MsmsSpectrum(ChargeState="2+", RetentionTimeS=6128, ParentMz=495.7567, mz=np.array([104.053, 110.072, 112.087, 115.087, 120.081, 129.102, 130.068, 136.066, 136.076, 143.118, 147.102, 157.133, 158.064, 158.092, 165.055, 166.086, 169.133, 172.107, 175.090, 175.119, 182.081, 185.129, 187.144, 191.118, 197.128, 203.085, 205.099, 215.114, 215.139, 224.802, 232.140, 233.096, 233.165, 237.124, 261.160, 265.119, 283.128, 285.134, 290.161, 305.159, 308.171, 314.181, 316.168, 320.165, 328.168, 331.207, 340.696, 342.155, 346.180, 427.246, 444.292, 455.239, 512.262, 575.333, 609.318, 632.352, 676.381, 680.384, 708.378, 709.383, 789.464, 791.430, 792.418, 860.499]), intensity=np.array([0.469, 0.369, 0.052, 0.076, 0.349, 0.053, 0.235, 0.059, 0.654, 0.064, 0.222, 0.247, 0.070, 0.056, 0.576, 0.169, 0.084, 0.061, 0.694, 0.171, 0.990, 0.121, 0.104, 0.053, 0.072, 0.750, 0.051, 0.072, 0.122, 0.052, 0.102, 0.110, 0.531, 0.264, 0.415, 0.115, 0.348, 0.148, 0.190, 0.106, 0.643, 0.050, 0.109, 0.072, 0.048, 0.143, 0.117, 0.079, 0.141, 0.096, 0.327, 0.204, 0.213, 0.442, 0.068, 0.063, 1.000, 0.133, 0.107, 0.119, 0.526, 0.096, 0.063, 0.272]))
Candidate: GIHFGPVTY 0.99
Mods: none | Elemental formula: C48H67N11O12 | Monoisotopic mass: 989.4971 Da | Precursor mass error: +1.8 ppm | Matched intensity: 33% | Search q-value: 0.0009 | Order taken from the database: G1-H3
Annotation:
| m/z | ion |
|---|---|
| 110.072 | H immonium |
| 120.081 | F immonium |
| 136.076 | Y immonium |
| 143.118 | a2 |
| 182.081 | y1 |
| 265.119 | y2-H2O |
| 283.128 | y2 |
| 290.161 | b3-H2O |
| 305.159 | b6++ |
| 308.171 | b3 |
| 342.155 | int(HFG) |
| 427.246 | a4 |
| 455.239 | b4 |
| 512.262 | b5 |
| 609.318 | b6 |
| 680.384 | a7 |
| 708.378 | b7 |
| 791.430 | b8-H2O |

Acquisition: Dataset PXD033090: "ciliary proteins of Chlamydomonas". Material from Chlamydomonas reinhardtii was analysed. Recorded for this sample: strain: 21gr (CC-1690, mt+); genotype: wild type; material: cilia. The proteins had been digested by trypsin. The fragmentation method was HCD, and the measurements were made on Q Exactive HF.